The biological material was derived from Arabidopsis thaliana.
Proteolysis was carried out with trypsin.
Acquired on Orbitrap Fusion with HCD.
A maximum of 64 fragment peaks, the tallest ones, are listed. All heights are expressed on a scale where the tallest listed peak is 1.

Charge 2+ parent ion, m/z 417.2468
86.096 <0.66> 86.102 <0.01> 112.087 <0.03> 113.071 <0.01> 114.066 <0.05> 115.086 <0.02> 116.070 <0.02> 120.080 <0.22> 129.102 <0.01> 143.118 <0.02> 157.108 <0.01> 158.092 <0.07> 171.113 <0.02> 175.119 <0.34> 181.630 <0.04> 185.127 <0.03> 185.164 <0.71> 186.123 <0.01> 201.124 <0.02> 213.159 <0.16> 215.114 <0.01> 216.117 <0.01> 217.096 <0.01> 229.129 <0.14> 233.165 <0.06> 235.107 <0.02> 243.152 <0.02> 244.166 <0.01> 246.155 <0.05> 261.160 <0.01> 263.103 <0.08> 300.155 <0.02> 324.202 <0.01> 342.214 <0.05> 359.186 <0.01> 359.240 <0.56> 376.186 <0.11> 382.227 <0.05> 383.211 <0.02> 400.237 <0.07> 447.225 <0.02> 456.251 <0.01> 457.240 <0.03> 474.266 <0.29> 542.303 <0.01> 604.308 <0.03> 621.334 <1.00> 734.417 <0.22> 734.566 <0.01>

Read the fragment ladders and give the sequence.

The precursor, m/z 417.2468 with charge state 2+, has neutral mass 832.479 Da.

y series, C-terminal end first, starting from the mass of water plus a proton (19.018):
y1 175.119: +156.101 = R
y2 246.155: +71.036 = A
y3 359.240: +113.085 = L/I
y4 474.266: +115.026 = D
y5 621.334: +147.068 = F
y6 734.417: +113.083 = L/I
From: last y ion; to: whole peptide (MH+); difference: 99.07 = V

The peptide assignment is VLFDLAR, for which the calculated mass is 832.481 Da. These steps cannot tell L from I.

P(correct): 0.98
Fragment annotation: 86.10 is imm. L/I | 112.09 is imm. R-NH3 | 120.08 is imm. F | 157.11 is y1-H2O | 158.09 is y1-NH3 | 175.12 is y1 | 185.13 is int LA | 185.16 is a2 | 213.16 is b2 | 229.13 is y2-NH3 | 233.17 is int LF-CO | 235.11 is int FD-CO | 246.16 is y2 | 261.16 is int LF | 263.10 is int FD | 300.16 is int DLA | 342.21 is b3-H2O | 359.24 is y3 | 376.19 is int LFD | 447.23 is int FDLA | 456.25 is y4-H2O | 457.24 is b4-H2O | 474.27 is y4 | 604.31 is y5-NH3 | 621.33 is y5 | 734.42 is y6